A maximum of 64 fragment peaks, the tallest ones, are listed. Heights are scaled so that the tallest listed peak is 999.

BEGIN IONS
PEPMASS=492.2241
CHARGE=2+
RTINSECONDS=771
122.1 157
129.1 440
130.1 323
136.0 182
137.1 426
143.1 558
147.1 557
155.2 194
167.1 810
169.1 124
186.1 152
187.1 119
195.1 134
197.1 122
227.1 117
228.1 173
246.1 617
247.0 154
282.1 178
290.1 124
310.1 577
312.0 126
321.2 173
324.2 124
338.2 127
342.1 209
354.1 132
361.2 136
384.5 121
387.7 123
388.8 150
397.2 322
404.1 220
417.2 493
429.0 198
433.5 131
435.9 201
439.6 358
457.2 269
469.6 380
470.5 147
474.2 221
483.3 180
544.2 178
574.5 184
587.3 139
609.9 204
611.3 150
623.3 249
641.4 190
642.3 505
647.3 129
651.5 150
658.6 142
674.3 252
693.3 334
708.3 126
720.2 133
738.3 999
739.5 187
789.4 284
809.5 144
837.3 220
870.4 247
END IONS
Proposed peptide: H(+57.02)DSPEDVK
Match probability: 55%
Close rivals: (+57.02)-HDSPEDVK [30%]
Too few site-determining ions to place the modification firmly.
Protein match: Stress-induced-phosphoprotein 1 (STIP1, P31948); Position in protein: 479-486; Measured neutral mass: 982.434 Da
Labelled peaks, assuming the first:
ion	m/z
b6	738.3
a1	167.1
y2	246.1
b2	310.1
y1	147.1
y1-H2O	129.1
b3	397.2
y7	789.4
y6	674.3
b5	623.3
b7	837.3
b6 isotope	739.5
precursor-H2O++	483.3
a2	282.1
y2-H2O	228.1
y5	587.3
y3	361.2
b6-H2O	720.2

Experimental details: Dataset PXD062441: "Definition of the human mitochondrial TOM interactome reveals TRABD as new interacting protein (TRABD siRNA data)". Organism of origin: Homo sapiens. Conditions of this sample: strain: HEK293 Flp-In T-REx; material: whole cell lysate; medium: SILAC DMEM high glucose with 10% dialyzed FBS; time: 72 h after siRNA transfection; silac mix: TRABD siRNA versus non-targeting siRNA. Digestion of the proteins employed trypsin. Mass spectrometer Orbitrap Ascend, fragmentation HCD. Low-resolution MS/MS; allow 0.5 m/z on fragment masses.